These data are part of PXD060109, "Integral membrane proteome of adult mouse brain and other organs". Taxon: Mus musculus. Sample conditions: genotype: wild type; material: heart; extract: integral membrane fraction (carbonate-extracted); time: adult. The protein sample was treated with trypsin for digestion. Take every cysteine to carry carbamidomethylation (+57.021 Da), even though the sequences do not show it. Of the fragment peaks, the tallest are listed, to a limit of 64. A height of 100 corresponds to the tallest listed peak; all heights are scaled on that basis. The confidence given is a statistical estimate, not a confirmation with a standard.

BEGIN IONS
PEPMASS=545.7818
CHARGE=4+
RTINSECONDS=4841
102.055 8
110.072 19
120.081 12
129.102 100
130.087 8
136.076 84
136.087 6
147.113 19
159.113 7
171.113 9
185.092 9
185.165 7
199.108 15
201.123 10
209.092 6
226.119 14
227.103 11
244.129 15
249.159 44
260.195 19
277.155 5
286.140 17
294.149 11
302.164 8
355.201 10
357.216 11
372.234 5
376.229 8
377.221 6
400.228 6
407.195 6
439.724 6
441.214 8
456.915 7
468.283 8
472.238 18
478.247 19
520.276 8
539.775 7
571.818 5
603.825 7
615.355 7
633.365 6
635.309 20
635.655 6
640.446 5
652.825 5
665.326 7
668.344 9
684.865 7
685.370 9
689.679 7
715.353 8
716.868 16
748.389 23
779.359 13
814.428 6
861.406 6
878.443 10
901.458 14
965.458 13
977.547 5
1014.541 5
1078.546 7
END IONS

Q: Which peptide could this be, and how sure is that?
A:
1) LYDKIDPEKLSVNSHFM(+15.99)K (near certain)

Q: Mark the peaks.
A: 147.11 is y1+, 294.15 is y2+, 441.21 is y3+, 779.36 is y6+, 965.46 is y8+, 1078.55 is y9+, 539.78 is y9++, 603.83 is y10++, 668.34 is y11++, 716.87 is y12++, 478.25 is y12+++, 689.68 is y17+++, 277.16 is b2+, 520.28 is b4+, 633.37 is b5+, 748.39 is b6+, 129.10 is y1-H2O+, 130.09 is y1-NH3+, 377.22 is y3-CH4SO+, 715.35 is y6-CH4SO+, 814.43 is y7-CH4SO+, 861.41 is y7-NH3+, 901.46 is y8-CH4SO+, 1014.54 is y9-CH4SO+, 571.82 is y10-CH4SO++, 684.87 is y12-CH4SO++, 615.36 is b5-H2O+, 249.16 is a2+, 199.11 is int. PE-CO, 201.12 is int. LS, 209.09 is int. PE-H2O, 227.10 is int. PE, 244.13 is int. DK, 355.20 is int. PEK, 357.22 is int. DKI, 407.20 is int. YDK, 468.28 is int. PEKL, 472.24 is int. DKID, 102.06 is immonium E, 110.07 is immonium H, 120.08 is immonium F, 136.08 is immonium Y, 685.37 is y12-CH4SO++ isotope

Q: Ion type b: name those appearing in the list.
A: b2, b4, b5 and b6.